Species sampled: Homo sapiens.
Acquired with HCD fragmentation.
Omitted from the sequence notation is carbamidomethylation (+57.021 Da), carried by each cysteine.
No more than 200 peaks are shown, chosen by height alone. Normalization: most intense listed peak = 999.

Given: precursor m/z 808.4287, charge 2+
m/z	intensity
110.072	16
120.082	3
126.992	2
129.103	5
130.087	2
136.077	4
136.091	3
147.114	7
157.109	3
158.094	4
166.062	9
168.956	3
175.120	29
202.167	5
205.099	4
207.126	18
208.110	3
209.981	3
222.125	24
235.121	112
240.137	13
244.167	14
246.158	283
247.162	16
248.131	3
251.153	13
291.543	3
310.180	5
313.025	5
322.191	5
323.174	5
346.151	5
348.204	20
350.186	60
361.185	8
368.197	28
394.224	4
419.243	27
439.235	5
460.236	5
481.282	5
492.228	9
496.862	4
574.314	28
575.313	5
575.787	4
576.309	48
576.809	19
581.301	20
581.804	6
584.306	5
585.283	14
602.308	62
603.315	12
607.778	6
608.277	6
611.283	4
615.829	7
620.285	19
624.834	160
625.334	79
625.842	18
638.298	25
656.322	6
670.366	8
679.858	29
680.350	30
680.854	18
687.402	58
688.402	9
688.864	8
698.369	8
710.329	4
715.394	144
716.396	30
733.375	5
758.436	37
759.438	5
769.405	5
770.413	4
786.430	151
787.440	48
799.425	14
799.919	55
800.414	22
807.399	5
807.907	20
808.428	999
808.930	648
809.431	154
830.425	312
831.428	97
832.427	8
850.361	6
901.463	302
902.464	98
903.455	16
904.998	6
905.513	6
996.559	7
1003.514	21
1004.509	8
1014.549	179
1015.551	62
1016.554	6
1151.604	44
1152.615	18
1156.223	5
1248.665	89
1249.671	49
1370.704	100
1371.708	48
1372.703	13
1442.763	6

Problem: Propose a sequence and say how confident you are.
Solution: [-17.0265]-QKQPHLAPLQMDAR
Match confidence: confident, 99%

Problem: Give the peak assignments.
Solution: 175.120 y1 | 246.158 y2 | 361.185 y3 | 492.228 y4 | 620.285 y5 | 733.375 y6 | 830.425 y7 | 901.463 y8 | 1014.549 y9 | 1151.604 y10 | 576.309 y10^2 | 1248.665 y11 | 624.834 y11^2 | 688.864 y12^2 | 240.137 b2 | 368.197 b3 | 602.308 b5 | 715.394 b6 | 786.430 b7 | 996.559 b9 | 1370.704 b12 | 157.109 y1-H2O | 158.094 y1-NH3 | 615.829 y11-H2O^2 | 679.858 y12-H2O^2 | 680.350 y12-NH3^2 | 222.125 b2-H2O | 350.186 b3-H2O | 584.306 b5-H2O | 585.283 b5-NH3 | 698.369 b6-NH3 | 769.405 b7-NH3 | 574.314 a5 | 687.402 a6 | 758.436 a7 | 799.425 parent-H2O^2 | 799.919 parent-NH3^2 | 808.428 parent^2 | 207.126 int(PH-CO) | 235.121 int(PH) | 251.153 int(HL) | 322.191 int(HLA) | 348.204 int(PHL) | 419.243 int(PHLA) | 110.072 imm H | 247.162 y2+i | 575.313 a5+i | 576.809 y10^2+i | 603.315 b5+i | 625.334 y11^2+i | 680.854 y12-NH3^2+i | 688.402 a6+i | 716.396 b6+i | 759.438 a7+i | 770.413 b7-NH3+i | 787.440 b7+i | 800.414 parent-NH3^2+i | 808.930 parent^2+i | 809.431 parent^2+2i | 831.428 y7+i | 832.427 y7+2i | 902.464 y8+i | 1015.551 y9+i | 1016.554 y9+2i | 1152.615 y10+i | 1249.671 y11+i | 1371.708 b12+i | 1372.703 b12+2i

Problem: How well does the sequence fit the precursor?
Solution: From the calculated m/z, 808.4223, an error of +7.9 ppm follows.